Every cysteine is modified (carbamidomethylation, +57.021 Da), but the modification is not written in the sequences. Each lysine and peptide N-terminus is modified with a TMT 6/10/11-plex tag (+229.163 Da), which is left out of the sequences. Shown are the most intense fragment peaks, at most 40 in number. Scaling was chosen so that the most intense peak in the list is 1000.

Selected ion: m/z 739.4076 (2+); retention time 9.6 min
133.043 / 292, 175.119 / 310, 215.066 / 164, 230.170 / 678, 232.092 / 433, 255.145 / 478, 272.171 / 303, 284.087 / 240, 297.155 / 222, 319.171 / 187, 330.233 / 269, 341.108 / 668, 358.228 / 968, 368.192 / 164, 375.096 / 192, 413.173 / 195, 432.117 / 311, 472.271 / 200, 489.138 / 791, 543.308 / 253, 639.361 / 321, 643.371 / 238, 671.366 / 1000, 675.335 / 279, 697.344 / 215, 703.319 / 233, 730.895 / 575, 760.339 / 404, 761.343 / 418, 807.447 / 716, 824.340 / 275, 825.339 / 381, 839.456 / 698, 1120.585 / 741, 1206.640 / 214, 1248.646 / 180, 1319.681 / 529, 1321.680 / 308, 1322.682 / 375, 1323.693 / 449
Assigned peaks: 175.119 -> y1 +R | 272.171 -> y2 +P | 639.361 -> y6 | 807.447 -> y8 +PA | 1120.585 -> y12 | 358.228 -> b1 +Q | 472.271 -> b3 +GG | 543.308 -> b4 +A | 671.366 -> b5 +Q | 839.456 -> b7 +PA | 1206.640 -> b11 | 255.145 -> y2-NH3 | 330.233 -> a1 | 643.371 -> a5 | 730.895 -> precursor-NH3^2 | 297.155 -> internal AQP | 368.192 -> internal AQPA | 230.170 -> whole tag
Putative peptide: QGGAQPAPQAAPR (very strong)
Modifications: only the fixed ones
Calculated mass: 1476.8000 Da
Bond coverage: 7 of 12
Protein match: Flagellar export chaperone FliS (fliS, A0A6P1ZKD5)
Location: 122-134
Protein's organism: Oceanidesulfovibrio marinus
Neutral mass: 1476.801 Da
Order not fixed by the main ion series: P6-A7, P8-A11

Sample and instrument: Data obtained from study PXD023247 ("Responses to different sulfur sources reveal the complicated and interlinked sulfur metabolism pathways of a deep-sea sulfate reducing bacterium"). Origin (species): Oceanidesulfovibrio marinus. Sample details: run type: fraction series; strain: CS1; material: cells. The enzyme used for digestion was trypsin. Spectra were acquired by HCD fragmentation; the instrument was Q Exactive Plus.